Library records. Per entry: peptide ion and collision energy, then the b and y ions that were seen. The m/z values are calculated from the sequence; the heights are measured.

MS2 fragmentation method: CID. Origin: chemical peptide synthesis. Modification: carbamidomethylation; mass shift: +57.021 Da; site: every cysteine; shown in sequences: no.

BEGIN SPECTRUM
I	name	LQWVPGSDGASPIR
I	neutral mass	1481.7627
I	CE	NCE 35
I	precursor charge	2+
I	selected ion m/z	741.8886
1369.686/1 y13
1308.658/1 b13
1241.627/13 y12
1195.574/1 b12
1098.521/2 b11
1055.548/9 y11
1011.489/2 b10
956.480/100 y10
940.452/1 b9
883.431/1 b8
859.427/2 y9
802.405/1 y8
768.404/1 b7
715.373/1 y7
685.347/1 y13^2+
681.372/1 b6
624.350/1 b5
621.317/3 y12^2+
600.346/2 y6
543.325/1 y5
528.278/9 y11^2+
527.298/32 b4
478.743/4 y10^2+
472.288/3 y4
430.217/1 y9^2+
428.229/22 b3
385.256/2 y3
358.190/1 y7^2+
288.203/1 y2
242.150/6 b2
END SPECTRUM

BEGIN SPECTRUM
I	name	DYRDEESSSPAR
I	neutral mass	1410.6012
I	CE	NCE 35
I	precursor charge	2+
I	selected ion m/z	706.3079
1237.497/1 b11
1166.460/1 b10
1069.407/2 b9
982.375/1 b8
977.417/3 y9
895.343/1 b7
862.390/4 y8
808.311/3 b6
733.348/3 y7
679.268/2 b5
648.794/100 y11^2+
619.252/1 b11^2+
604.305/5 y6
583.733/1 b10^2+
567.263/1 y10^2+
550.226/2 b4
535.207/1 b9^2+
517.273/1 y5
448.175/1 b7^2+
435.199/2 b3
430.241/1 y4
343.209/1 y3
279.098/1 b2
246.156/1 y2
END SPECTRUM

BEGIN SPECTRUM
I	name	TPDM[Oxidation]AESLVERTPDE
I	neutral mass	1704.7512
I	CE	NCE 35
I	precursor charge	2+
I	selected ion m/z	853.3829
1604.711/1 y14
1558.705/1 b14
1507.658/5 y13
1443.678/1 b13
1392.631/8 y12
1346.626/52 b12
1245.596/42 y11
1245.578/42 b11
1174.559/26 y10
1089.477/14 b10
1045.516/52 y9
960.434/21 b9
958.484/23 y8
861.366/3 b8
845.400/39 y7
802.859/34 y14^2+
779.856/100 b14^2+
754.333/5 y13^2+
748.282/14 b7
746.332/78 y6
722.343/6 b13^2+
696.819/3 y12^2+
673.816/19 b12^2+
661.250/18 b6
623.302/7 y11^2+
623.293/7 b11^2+
617.289/53 y5
532.207/8 b5
523.262/1 y9^2+
461.188/23 y4
461.170/23 b4
423.204/1 y7^2+
360.140/34 y3
314.135/6 b3
263.087/4 y2
END SPECTRUM

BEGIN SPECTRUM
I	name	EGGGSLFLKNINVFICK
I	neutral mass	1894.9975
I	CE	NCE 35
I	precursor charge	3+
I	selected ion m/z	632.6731
1329.716/1 b13
1230.648/1 b12
1135.629/1 y9
1116.605/1 b11
1007.534/6 y8
1003.521/1 b10
893.491/5 y7
889.478/1 b9
883.985/1 y16^2+
875.453/2 b16^2+
855.474/10 y15^2+
798.453/7 y13^2+
795.438/2 b15^2+
780.407/100 y6
761.383/3 b8
754.937/15 y12^2+
738.896/2 b14^2+
698.394/93 y11^2+
666.364/41 y5
665.362/3 b13^2+
624.860/44 y10^2+
615.828/15 b12^2+
568.318/61 y9^2+
567.296/84 y4
558.806/9 b11^2+
504.271/6 y8^2+
502.264/8 b10^2+
501.230/3 b6
447.249/10 y7^2+
445.243/1 b9^2+
420.228/24 y3
390.707/10 y6^2+
388.146/1 b5
333.686/4 y5^2+
307.143/10 y2
301.114/1 b4
284.152/2 y4^2+
244.093/1 b3
210.617/1 y3^2+
187.071/1 b2
END SPECTRUM

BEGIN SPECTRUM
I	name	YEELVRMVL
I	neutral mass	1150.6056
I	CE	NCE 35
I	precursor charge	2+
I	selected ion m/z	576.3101
1020.518/13 b8
988.550/1 y8
921.450/23 b7
859.507/27 y7
790.409/12 b6
730.464/11 y6
634.308/8 b5
617.380/16 y5
535.240/11 b4
518.312/24 y4
510.763/100 b8^2+
461.229/16 b7^2+
430.257/1 y7^2+
422.156/8 b3
395.708/3 b6^2+
362.211/2 y3
293.113/18 b2
231.170/7 y2
END SPECTRUM

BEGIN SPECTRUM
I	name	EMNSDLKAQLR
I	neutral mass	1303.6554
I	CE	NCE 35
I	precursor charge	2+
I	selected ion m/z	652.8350
1175.620/1 y10
1130.551/4 b10
1044.580/24 y9
1017.467/4 b9
930.537/31 y8
889.408/6 b8
843.505/29 y7
818.371/3 b7
728.478/82 y6
690.276/7 b6
615.394/56 y5
588.314/28 y10^2+
577.192/9 b5
522.793/66 y9^2+
509.237/1 b9^2+
487.299/100 y4
465.772/14 y8^2+
462.165/2 b4
445.208/3 b8^2+
422.256/4 y7^2+
416.262/26 y3
375.133/7 b3
364.742/11 y6^2+
308.200/2 y5^2+
288.203/10 y2
261.090/3 b2
END SPECTRUM

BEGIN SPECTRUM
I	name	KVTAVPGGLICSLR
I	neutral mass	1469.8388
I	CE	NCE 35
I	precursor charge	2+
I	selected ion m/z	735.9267
1342.751/3 y13
1296.734/1 b13
1243.683/7 y12
1183.650/1 b12
1142.635/2 y11
1096.618/1 b11
1071.598/6 y10
972.530/100 y9
936.588/1 b10
875.477/3 y8
823.504/1 b9
818.455/1 y7
761.434/1 y6
671.879/3 y13^2+
653.398/1 b7
648.350/2 y5
622.345/1 y12^2+
596.377/1 b6
592.329/1 b12^2+
536.303/1 y10^2+
535.266/2 y4
499.324/29 b5
486.768/4 y9^2+
438.242/1 y8^2+
412.255/1 b9^2+
400.255/3 b4
375.235/1 y3
355.713/1 b8^2+
329.218/1 b3
327.203/1 b7^2+
288.203/1 y2
228.171/1 b2
END SPECTRUM

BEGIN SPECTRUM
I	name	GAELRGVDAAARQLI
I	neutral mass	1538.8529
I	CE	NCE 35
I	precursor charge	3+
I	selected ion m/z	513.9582
1013.574/1 y10
940.485/1 b10
869.448/2 b9
857.484/2 y8
798.410/2 b8
742.457/1 y7
706.404/9 y13^2+
704.886/100 b14^2+
683.383/3 b7
671.420/6 y6
648.344/21 b13^2+
641.883/4 y12^2+
600.383/16 y5
585.341/1 y11^2+
584.315/6 b6
529.346/5 y4
527.294/1 b5
506.265/3 b11^2+
470.746/25 b10^2+
435.227/6 b9^2+
429.246/3 y8^2+
399.709/1 b8^2+
373.245/1 y3
371.732/2 y7^2+
342.195/2 b7^2+
336.214/3 y6^2+
300.695/1 y5^2+
292.661/1 b6^2+
265.176/1 y4^2+
264.150/1 b5^2+
258.108/1 b3
245.186/1 y2
END SPECTRUM